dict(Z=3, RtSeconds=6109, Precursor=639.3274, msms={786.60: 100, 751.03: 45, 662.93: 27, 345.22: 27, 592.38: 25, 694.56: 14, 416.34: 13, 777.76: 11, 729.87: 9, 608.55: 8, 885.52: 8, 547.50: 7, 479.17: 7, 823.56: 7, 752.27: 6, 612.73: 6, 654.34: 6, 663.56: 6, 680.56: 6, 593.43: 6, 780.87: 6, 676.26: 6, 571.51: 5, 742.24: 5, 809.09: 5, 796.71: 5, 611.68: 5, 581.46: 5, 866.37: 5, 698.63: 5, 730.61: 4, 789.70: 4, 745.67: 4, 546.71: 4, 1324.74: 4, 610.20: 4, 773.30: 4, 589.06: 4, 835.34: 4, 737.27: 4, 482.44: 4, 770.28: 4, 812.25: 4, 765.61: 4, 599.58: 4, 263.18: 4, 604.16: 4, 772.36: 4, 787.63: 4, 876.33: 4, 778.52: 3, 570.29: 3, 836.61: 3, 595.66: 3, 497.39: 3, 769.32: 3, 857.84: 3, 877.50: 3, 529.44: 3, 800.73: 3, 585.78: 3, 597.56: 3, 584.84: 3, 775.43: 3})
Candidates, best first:
1. HAGNVLPFQEFM[Oxidation]IAPTK (secure)
PTMs: oxidation on M12
Molecular formula: C88H134N22O24S
Calculated monoisotopic mass: 1914.9662 Da
Error: -3.0 ppm
Backbone bonds with an ion: 9 of 16
Residues whose order the peaks leave open: H1-V5, P7-F8, Q9-E10, P15-T16
Identified fragments:
mz,ion
345.22,y3
416.34,y4
479.17,b5
529.44,y5
547.50,b10^2
592.38,b6
593.43,b6+i
662.93,y11^2
676.26,y6
694.56,b12^2
751.03,b13^2
777.76,b14-H2O^2 or b14-NH3^2
786.60,b14^2
823.56,y7
836.61,b8
885.52,b16^2
1324.74,y11

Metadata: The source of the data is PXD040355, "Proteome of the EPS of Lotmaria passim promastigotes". Conditions of this sample: organism: Lotmaria passim; material: extracellular polymeric substances with extracellular vesicles from promastigotes; time: late-log phase; extract: 100,000 x g ultracentrifugation pellet, in-gel trypsin digest. Proteins were digested with trypsin. MS/MS on LTQ Orbitrap Velos, fragmentation by CID. MS2 resolution: low (0.5 m/z tolerance).